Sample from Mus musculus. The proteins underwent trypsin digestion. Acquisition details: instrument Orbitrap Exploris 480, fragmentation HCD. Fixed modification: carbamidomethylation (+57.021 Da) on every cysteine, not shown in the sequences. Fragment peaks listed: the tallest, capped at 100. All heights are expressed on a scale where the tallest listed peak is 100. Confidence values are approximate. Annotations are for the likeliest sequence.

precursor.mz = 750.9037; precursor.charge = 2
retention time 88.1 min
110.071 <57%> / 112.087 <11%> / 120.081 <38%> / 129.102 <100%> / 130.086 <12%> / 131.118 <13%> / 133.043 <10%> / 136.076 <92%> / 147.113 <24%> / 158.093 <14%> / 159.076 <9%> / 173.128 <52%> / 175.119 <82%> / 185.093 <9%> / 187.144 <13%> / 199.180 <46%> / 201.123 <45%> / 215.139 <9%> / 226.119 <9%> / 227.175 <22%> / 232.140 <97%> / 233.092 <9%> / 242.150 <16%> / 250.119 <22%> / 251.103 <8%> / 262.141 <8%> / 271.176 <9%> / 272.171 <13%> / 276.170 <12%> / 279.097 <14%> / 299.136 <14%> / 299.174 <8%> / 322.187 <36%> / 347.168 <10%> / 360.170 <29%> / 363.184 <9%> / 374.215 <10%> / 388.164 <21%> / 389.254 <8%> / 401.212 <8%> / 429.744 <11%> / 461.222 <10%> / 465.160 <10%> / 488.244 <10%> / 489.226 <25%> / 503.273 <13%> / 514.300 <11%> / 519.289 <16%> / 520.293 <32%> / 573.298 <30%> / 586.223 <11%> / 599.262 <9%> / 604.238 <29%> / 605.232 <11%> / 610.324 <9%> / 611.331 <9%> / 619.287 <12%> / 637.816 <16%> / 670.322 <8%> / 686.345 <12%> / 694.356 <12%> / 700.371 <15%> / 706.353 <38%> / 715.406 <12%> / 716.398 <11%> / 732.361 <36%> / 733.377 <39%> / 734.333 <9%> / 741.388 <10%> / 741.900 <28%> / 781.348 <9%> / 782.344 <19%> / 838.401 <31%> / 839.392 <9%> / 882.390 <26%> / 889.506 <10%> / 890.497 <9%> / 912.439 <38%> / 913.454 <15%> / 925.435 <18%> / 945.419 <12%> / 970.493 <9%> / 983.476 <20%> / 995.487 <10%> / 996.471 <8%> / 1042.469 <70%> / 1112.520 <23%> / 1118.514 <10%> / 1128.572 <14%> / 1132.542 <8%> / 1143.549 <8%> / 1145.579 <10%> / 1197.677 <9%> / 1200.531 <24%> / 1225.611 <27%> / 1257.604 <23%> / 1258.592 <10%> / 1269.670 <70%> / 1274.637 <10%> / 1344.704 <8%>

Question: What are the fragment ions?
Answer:
175.119  y1 +R
232.140  y2 +G
347.168  y3 +D
503.273  y4 +R
429.744  y7^2 +ELI
1145.579  y10 +SAE
573.298  y10^2
1274.637  y11 +E
637.816  y11^2
694.356  y12^2 +I
227.175  b2 +LI
1269.670  b11
158.093  y1-NH3
970.493  y8-NH3
1128.572  y10-NH3
1257.604  y11-NH3
199.180  a2
741.900  parent-H2O^2
112.087  immonium R-NH3

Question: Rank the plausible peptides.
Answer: LIESAEELIRDGR, almost certain
Likely interfering peptide: FKLEAPDADELPR (2+, m/z 750.89): y2 272.171, b2 276.170, b3 389.254, y4 514.300, y8 912.439, y9 983.476, y10 1112.520, y11 1225.611